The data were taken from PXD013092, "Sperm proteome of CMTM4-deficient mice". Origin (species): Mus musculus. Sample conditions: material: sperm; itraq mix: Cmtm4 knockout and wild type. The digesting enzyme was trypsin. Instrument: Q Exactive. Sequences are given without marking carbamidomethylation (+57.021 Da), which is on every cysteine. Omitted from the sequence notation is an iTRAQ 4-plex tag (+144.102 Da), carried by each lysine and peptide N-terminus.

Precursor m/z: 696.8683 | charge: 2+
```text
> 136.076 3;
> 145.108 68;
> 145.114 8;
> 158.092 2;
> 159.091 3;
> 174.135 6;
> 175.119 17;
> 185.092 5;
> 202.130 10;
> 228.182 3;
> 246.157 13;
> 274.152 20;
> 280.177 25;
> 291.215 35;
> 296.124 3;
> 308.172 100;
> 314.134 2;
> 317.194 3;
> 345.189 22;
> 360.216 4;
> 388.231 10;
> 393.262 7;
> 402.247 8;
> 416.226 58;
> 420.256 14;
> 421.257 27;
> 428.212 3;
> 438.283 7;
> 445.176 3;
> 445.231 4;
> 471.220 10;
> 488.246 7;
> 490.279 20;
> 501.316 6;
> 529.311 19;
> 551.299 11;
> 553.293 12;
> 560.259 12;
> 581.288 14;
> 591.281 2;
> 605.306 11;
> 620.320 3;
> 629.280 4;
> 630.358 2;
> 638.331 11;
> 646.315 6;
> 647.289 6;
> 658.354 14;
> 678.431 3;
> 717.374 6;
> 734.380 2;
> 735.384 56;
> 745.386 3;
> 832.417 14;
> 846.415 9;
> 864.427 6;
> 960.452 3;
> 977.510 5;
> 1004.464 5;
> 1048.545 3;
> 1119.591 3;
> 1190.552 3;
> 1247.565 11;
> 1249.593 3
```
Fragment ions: 291.22 y1 +K; 420.26 y2 +E; 551.30 y3 +M; 638.33 y4 +S; 735.38 y5 +P; 864.43 y6 +E; 977.51 y7 +L; 1048.55 y8 +A; 1119.59 y9 +A; 274.15 b1 +E; 345.19 b2 +A; 416.23 b3 +A; 529.31 b4 +L; 658.35 b5 +E; 402.25 y2-H2O; 620.32 y4-H2O; 717.37 y5-H2O; 846.42 y6-H2O; 246.16 a1; 317.19 a2; 388.23 a3; 501.32 a4; 630.36 a5; 185.09 int. PS; 296.12 int. EPS-H2O; 314.13 int. EPS; 445.18 int. EPSM; 145.11 cleaved tag
Candidate: EAALEPSMEK
Match probability: 0.99
Other candidates: n/a
Explained intensity: 52%
Order taken from the database: none